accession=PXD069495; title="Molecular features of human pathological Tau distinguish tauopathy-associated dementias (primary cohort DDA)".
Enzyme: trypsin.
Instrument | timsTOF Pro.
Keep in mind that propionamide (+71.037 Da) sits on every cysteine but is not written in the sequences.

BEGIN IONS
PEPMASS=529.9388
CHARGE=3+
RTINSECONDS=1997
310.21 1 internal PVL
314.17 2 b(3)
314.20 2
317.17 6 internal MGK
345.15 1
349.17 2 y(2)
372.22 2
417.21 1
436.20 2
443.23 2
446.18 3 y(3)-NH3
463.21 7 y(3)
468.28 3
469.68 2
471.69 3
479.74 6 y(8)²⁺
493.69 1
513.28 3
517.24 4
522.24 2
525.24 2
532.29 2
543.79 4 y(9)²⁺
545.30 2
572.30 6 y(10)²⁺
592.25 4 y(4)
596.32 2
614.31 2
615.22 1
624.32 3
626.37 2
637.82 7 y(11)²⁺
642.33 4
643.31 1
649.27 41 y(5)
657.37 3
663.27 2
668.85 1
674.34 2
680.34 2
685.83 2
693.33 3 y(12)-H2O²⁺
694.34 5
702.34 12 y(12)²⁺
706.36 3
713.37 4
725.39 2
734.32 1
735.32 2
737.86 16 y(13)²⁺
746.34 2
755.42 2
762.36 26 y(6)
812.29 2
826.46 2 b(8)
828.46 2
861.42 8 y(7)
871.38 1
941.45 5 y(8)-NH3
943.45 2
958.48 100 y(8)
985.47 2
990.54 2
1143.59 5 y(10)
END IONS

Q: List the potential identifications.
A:
* IAEMGKPVLGENCR, 0.99